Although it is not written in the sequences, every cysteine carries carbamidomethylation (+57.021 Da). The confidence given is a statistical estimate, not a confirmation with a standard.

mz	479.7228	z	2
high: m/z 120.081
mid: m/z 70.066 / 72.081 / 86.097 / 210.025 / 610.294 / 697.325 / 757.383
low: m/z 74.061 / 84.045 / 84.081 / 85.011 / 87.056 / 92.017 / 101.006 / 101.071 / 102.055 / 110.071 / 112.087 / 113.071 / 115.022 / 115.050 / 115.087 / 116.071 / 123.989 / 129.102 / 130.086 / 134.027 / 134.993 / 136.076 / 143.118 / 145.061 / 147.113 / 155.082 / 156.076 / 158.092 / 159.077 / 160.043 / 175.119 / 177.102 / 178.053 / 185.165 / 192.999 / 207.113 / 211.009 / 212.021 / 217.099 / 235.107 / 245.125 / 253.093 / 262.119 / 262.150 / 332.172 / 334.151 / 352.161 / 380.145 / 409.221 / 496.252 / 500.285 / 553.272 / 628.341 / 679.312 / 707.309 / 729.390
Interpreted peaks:
* 175.119 = y(1)
* 262.150 = y(2)
* 409.221 = y(3)
* 496.252 = y(4)
* 553.272 = y(5)
* 610.294 = y(6)
* 697.325 = y(7)
* 115.050 = b(2)
* 262.119 = b(3)
* 158.092 = y(1)-NH3
* 245.125 = y(2)-NH3
* 679.312 = y(7)-H2O
* 87.056 = a(2)
* 145.061 = internal-SG
* 207.113 = internal-FS-CO
* 217.099 = internal-FS-H2O
* 235.107 = internal-FS
* 112.087 = Imm-R-NH3
* 120.081 = Imm-F
Possible sequences:
#1 GGFSGGSFSR [0.99]
Chemical formula: C41H59N13O14; Monoisotopic mass: 957.4304 Da; Precursor error: +0.6 ppm; Explained intensity: 47%; Species: Homo sapiens; Order not fixed by the main ion series: none

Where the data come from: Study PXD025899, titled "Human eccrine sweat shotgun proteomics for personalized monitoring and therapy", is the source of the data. The sample was sourced from Homo sapiens. Conditions of this sample: material: eccrine sweat; clinical group: healthy. The protease used was trypsin. Instrument: Q Exactive Plus. The software merged each recognised isotope cluster into one peak at charge 1.